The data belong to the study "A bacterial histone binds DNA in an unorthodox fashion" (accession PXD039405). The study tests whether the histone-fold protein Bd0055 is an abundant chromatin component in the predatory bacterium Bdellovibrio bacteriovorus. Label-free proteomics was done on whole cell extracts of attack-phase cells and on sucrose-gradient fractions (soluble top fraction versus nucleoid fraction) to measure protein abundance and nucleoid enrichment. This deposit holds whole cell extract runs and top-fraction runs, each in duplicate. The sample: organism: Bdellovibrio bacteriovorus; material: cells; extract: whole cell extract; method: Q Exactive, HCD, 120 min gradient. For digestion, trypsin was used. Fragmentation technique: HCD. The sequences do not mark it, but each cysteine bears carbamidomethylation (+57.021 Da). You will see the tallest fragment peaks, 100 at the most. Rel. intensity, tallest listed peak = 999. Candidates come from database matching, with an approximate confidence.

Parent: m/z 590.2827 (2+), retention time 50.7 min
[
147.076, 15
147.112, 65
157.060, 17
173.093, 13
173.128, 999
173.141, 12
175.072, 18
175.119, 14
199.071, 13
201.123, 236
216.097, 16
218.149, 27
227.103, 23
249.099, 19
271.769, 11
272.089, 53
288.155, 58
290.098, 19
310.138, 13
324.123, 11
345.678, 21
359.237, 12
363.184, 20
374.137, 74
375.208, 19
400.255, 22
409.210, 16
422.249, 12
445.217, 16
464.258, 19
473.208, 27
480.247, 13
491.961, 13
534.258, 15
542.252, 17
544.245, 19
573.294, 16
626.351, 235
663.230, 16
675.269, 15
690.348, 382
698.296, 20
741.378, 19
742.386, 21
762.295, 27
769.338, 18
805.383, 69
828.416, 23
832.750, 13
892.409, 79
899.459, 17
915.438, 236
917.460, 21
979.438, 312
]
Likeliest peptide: SISSDPEM[+15.9949]VAK, 99%
Modifications: oxidation on M8
Calculated monoisotopic mass: 1178.5489 Da
Mass error: +1.6 ppm
Explained intensity: 87%
Bonds covered: 7 of 10
Neutral mass: 1178.551 Da
Peak assignments:
internal SS-28 147.076
y1 147.112
internal SS-18 157.060
a2 173.128
internal SS 175.072
b2 201.123
y2 218.149
internal PE 227.103
internal SSD-18 272.089
b3 288.155
internal SSD 290.098
y6(2+) 345.678
internal PEM[+15.9949] 374.137
y4-64 400.255
y4 464.258
internal PEM[+15.9949]V 473.208
internal PEM[+15.9949]VA 544.245
y6-64 626.351
y6 690.348
b7-18 698.296
y7-64 741.378
y7 805.383
y8 892.409
y9-64 915.438
y9 979.438